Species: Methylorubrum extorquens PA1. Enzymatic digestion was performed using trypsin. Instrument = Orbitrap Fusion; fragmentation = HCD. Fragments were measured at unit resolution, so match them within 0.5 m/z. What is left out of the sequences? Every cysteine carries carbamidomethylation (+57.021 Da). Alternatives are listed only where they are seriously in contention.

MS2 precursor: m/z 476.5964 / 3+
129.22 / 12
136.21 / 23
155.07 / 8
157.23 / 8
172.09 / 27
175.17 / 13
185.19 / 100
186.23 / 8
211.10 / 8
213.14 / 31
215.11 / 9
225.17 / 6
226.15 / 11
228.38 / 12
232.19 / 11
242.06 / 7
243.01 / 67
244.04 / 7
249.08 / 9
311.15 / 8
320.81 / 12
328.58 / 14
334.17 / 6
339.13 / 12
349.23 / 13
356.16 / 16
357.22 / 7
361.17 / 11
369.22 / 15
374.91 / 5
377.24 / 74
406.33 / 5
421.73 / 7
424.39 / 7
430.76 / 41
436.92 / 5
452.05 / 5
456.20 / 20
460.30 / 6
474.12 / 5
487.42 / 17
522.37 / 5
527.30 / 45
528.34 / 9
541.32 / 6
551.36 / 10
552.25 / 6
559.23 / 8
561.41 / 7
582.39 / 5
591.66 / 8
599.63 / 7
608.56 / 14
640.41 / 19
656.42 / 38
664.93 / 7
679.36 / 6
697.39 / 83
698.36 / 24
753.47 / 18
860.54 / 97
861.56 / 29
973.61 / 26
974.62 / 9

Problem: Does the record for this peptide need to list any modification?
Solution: Nope.

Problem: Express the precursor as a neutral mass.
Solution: It comes to 1426.767 Da, via (m/z − 1.00728) × 3.

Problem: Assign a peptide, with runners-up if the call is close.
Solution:
1. VLNGAIYGLASHGR - confident, 99%

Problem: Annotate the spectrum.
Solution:
136.21,imm(Y)
157.23,y(1)-H2O
175.17,y(1)
185.19,a(2)
213.14,b(2)
215.11,y(2)-NH3
232.19,y(2)
320.81,y(6) 2+
349.23,y(7) 2+ or y(10) 3+
369.22,y(3)
421.73,y(8)-H2O 2+
430.76,y(8) 2+
456.20,y(4)
487.42,y(9) 2+
527.30,y(5)
528.34,y(5) M+1
551.36,y(11) 2+ or b(6)-NH3
608.56,y(12) 2+
640.41,y(6)
664.93,y(13) 2+
679.36,y(7)-H2O
697.39,y(7)
698.36,y(7) M+1
860.54,y(8)
861.56,y(8) M+1
973.61,y(9)
974.62,y(9) M+1

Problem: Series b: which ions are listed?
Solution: b2.

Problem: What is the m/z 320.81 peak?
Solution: m/z 320.81: y(6) 2+, the last 6 residues (LASHGR), charge 2+.